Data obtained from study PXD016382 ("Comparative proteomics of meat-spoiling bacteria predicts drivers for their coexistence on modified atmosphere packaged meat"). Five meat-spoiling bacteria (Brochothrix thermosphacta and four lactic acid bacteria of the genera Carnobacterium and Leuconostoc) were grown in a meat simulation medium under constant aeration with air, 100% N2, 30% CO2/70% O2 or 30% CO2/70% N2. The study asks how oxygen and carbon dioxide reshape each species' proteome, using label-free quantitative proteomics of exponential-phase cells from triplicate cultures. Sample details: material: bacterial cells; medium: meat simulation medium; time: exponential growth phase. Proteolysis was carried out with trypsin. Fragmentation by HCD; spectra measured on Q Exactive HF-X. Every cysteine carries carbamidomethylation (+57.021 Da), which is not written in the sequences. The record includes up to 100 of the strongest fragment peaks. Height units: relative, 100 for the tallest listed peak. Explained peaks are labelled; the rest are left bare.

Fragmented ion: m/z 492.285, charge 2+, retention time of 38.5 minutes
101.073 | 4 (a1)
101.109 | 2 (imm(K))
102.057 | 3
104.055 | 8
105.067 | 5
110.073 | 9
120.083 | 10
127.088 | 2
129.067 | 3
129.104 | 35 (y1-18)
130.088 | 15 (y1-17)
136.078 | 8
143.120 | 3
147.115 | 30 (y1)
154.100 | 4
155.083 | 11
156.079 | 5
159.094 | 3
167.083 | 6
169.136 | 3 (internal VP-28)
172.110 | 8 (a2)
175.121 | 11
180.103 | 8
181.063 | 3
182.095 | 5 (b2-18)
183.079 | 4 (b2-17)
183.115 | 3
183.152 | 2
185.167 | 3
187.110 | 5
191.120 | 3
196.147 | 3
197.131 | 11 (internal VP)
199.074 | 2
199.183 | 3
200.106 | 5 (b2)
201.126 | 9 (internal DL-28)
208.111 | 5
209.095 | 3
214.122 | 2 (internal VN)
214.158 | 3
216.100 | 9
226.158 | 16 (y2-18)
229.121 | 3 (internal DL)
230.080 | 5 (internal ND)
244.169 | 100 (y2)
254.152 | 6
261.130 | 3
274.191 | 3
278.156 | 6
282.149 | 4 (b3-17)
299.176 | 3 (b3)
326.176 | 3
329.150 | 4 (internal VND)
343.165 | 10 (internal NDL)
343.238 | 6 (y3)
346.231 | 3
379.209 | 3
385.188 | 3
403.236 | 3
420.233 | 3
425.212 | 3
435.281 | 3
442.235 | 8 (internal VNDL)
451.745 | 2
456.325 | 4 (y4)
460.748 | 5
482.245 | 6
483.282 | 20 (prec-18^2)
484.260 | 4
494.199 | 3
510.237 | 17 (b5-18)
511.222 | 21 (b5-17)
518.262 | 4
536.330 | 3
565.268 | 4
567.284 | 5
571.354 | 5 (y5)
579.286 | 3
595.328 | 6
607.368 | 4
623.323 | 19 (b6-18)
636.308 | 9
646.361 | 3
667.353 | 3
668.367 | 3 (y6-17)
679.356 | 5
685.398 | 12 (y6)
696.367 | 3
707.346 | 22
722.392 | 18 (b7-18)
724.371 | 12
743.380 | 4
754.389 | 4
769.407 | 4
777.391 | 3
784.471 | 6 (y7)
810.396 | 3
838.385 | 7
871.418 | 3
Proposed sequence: QAVNDLVPK
Probability: 0.99
Mods: none; Monoisotopic mass: 982.5447 Da; Matched intensity: 57%; Bond coverage: 7 of 8; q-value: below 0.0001; Observed mass: 982.555 Da